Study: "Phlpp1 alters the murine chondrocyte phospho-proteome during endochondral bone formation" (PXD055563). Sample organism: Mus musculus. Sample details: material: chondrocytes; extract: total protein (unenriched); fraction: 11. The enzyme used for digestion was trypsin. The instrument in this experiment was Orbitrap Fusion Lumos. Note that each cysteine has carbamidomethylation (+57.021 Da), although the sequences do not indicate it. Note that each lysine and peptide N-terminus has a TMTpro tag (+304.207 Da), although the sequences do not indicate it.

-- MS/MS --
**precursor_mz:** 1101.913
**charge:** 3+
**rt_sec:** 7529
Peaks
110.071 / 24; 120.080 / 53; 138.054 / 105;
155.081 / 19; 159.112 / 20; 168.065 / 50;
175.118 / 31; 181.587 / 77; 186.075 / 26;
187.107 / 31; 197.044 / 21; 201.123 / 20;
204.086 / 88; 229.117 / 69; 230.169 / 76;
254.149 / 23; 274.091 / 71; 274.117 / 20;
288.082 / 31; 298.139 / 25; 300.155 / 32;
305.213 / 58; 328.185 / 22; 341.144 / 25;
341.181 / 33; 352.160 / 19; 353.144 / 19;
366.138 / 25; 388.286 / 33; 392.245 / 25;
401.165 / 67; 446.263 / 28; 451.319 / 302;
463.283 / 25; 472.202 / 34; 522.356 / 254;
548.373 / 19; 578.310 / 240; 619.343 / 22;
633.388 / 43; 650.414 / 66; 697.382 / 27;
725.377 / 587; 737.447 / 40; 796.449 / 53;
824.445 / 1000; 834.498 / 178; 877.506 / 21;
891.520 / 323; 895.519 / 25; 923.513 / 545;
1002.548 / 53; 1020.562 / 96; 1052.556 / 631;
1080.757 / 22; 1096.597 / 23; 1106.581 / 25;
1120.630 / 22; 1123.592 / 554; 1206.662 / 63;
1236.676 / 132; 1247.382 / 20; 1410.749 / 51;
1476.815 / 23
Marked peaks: y1 (451.319), y2 (522.356), y3 (650.414), y4 (737.447), y5 (834.498), y6 (891.520), y6++ (446.263), y7 (1020.562), y9 (1206.662), y11 (1410.749), b1 (392.245), b2 (463.283), b3 (578.310), b4 (725.377), b5 (824.445), b6 (923.513), b7 (1052.556), b8 (1123.592), b9 (1236.676), y3-NH3 (633.388), y7-H2O (1002.548), a4 (697.382), a5 (796.449), a6 (895.519), internal GP (155.081), internal SV-CO (159.112), internal SV (187.107), internal VE-CO (201.123), internal VE (229.117), internal GDD (288.082), internal VEA (300.155), internal VVE (328.185), internal IGDD (401.165), Imm-F (120.080), whole tag (305.213)
Candidates, best first:
1) SADFVVEAIGDDVGTLGFSVEGPSQAK | very strong
Mods: only the fixed ones | Elemental formula: C134[13C]14H233N31[15N]4O49 | Calculated mass: 3302.7167 Da | Bond coverage: 18 of 26 | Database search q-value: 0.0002 | Source protein: Filamin-A (Flna, Q8BTM8) | Position in protein: 594-620 | Precursor neutral mass: 3302.717 Da | Order taken from the database: G10-L16, G17-F18, S19-V20